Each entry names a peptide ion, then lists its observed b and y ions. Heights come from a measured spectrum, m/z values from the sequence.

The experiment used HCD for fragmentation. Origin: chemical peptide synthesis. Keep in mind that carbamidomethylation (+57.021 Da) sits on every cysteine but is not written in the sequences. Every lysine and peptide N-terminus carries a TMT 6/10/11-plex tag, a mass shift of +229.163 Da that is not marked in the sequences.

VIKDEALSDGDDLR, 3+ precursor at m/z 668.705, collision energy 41
175.119 / 320 <y_1+>
288.203 / 1000 <y_2+>
329.239 / 160 <b_1+>
400.294 / 20 <b_3++>
403.230 / 130 <y_3+>
442.323 / 80 <b_2+>
457.807 / 250 <b_4++>
522.329 / 180 <b_5++>
557.847 / 150 <b_6++>
575.278 / 210 <y_5+>
614.389 / 50 <b_7++>
657.905 / 20 <b_8++>
690.305 / 20 <y_6+>
715.419 / 80 <b_9++>
777.337 / 30 <y_7+>
781.897 / 10 <y_12++>
801.443 / 60 <b_11++>
838.439 / 20 <y_13++>
858.956 / 50 <b_12++>
890.421 / 20 <y_8+>
961.458 / 40 <y_9+>
1043.650 / 20 <b_5+>
1090.501 / 60 <y_10+>
1114.687 / 10 <b_6+>
1205.528 / 30 <y_11+>

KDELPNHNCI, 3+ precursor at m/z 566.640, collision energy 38
292.133 / 80 <y_2+>
294.218 / 20 <b_1++>
351.731 / 220 <b_2++>
406.175 / 20 <y_3+>
416.252 / 270 <b_3++>
472.794 / 310 <b_4++>
521.321 / 100 <b_5++>
543.234 / 20 <y_4+>
578.342 / 1000 <b_6++>
646.872 / 100 <b_7++>
702.455 / 20 <b_2+>
703.893 / 30 <b_8++>
754.330 / 10 <y_6+>
831.498 / 30 <b_3+>
944.582 / 40 <b_4+>
1155.677 / 40 <b_6+>

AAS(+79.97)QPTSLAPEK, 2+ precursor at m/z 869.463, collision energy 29
301.207 / 200 <b_1+>
372.244 / 270 <b_2+>
376.276 / 350 <y_1+>
505.318 / 20 <y_2+>
536.316 / 30 <y_8++>
539.243 / 30 <b_3+>
602.371 / 1000 <y_3+>
673.408 / 380 <y_4+>
786.492 / 110 <y_5+>
873.524 / 90 <y_6+>
974.572 / 50 <y_7+>
1071.625 / 470 <y_8+>
1136.555 / 130 <b_9+>
1199.683 / 110 <y_9+>